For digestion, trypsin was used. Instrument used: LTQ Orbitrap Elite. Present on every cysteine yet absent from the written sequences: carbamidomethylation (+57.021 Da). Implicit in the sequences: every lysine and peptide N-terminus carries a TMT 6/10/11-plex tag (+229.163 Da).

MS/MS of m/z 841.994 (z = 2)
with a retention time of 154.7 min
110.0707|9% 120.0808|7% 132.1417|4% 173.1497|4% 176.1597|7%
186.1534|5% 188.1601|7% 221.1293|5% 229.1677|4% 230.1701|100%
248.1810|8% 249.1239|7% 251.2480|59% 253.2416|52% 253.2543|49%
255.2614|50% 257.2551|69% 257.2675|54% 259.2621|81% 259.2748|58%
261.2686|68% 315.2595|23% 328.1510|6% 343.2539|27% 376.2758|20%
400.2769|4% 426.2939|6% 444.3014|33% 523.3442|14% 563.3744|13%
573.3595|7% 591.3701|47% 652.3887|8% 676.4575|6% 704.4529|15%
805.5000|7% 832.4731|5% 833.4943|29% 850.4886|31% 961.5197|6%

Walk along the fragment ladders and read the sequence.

The uncharged mass of the precursor at m/z 841.994 (2+) is 1681.973 Da.

y-ion ladder, read starting at the C-terminus, from H2O plus a proton (19.018):
y1 376.2758: +357.2580 = K(+229.16)
y2 523.3442: +147.0684 = F
y3 652.3887: +129.0445 = E
y5 850.4886: +198.0999 = a gap that may be P + T (this step gives no order)
Going from the last y ion to the whole peptide (MH+): 832.49 = residues left unassigned

b series, N-terminal end first, starting from the mass of a proton (1.007):
b1 343.2539: +342.2466 = L/I with the terminal +229.16
b2 444.3014: +101.0475 = T
b3 591.3701: +147.0687 = F
b4 704.4529: +113.0828 = L/I
b5 833.4943: +129.0414 = E

Putting the steps together: LTFLE[198.0999]EFK. This is not a full sequence. Any L could be I.

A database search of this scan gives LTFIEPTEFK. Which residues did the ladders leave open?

198.0999 Da is PT, whose residues add up to 198.100.
Its calculated mass is 1681.970 Da, and the precursor gives 1681.973.

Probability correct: 0.99
Peak labels: y1 (376.28), y2 (523.34), y3 (652.39), y5 (850.49), b1 (343.25), b2 (444.30), b3 (591.37), b4 (704.45), b5 (833.49), y5-H2O (832.47), y6-H2O (961.52), b2-H2O (426.29), b3-H2O (573.36), a1 (315.26), a3 (563.37), a4 (676.46), a5 (805.50), internal EPT (328.15), imm F (120.08), intact tag (230.17)